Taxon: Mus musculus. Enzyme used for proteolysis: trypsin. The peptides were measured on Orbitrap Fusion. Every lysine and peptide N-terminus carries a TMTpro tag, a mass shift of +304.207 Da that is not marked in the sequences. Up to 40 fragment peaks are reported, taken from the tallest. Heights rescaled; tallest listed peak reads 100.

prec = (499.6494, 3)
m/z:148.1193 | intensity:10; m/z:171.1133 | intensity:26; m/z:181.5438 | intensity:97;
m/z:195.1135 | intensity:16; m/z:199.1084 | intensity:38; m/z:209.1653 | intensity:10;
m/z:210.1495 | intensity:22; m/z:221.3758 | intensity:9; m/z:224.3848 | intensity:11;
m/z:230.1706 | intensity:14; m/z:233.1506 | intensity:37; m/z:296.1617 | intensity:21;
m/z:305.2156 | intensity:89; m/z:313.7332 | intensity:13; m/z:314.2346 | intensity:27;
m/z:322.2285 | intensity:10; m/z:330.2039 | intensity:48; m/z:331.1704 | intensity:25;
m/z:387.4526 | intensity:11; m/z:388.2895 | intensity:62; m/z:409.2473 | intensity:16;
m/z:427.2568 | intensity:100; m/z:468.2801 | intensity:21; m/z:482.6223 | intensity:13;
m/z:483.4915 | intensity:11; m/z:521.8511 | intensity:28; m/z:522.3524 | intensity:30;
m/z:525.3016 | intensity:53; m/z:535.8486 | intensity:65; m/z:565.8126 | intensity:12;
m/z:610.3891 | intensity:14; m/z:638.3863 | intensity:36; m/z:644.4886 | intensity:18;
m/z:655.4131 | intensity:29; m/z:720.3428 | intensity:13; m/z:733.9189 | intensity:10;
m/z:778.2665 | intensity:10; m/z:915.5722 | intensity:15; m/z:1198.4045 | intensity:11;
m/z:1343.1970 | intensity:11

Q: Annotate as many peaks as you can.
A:
233.1506 → y2
330.2039 → y3
427.2568 → y4
468.2801 → b1
525.3016 → b2
638.3863 → b3
535.8486 → b4 2+
409.2473 → y4-H2O
610.3891 → a3
296.1617 → internal PPT
305.2156 → whole tag

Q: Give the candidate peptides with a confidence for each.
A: YGLKPPTL [0.99]

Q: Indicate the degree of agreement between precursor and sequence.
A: That is an error of +0.3 ppm, since the calculated m/z is 499.6493.

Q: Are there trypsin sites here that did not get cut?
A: Missed cleavages: none.